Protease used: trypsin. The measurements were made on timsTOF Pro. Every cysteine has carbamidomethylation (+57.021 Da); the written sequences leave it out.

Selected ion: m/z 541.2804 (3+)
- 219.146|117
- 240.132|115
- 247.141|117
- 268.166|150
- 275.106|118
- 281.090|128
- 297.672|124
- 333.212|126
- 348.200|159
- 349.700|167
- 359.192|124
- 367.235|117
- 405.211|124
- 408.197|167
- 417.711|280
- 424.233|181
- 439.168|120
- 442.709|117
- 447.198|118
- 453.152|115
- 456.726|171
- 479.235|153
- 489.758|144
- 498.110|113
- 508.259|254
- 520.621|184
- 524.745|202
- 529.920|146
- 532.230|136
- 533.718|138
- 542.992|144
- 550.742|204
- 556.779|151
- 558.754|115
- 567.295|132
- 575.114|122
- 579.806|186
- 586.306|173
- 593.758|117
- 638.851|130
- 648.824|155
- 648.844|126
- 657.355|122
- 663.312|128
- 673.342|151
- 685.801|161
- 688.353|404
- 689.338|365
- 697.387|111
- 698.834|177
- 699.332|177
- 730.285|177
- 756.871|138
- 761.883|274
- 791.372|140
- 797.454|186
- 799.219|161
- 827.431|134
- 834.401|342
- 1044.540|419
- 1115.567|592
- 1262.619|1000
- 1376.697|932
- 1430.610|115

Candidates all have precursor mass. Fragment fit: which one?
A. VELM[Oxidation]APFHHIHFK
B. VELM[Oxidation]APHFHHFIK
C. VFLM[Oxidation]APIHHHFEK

VFLM[Oxidation]APIHHHFEK, candidate C. b and y ions matched in the spectrum: 2 for A, 2 for B and 8 for C.

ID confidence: 0.99
Assigned peaks:
- 1262.619: y10
- 1115.567: y9
- 1044.540: y8
- 688.353: y11 2+
- 834.401: y6
- 417.711: y6 2+
- 761.883: y12 2+
- 508.259: y12 3+
- 408.197: internal FLM[Oxidation]
- 479.235: internal FLM[Oxidation]A
- 405.211: y3-H2O
- 657.355: b6-H2O
- 219.146: a2
- 247.141: b2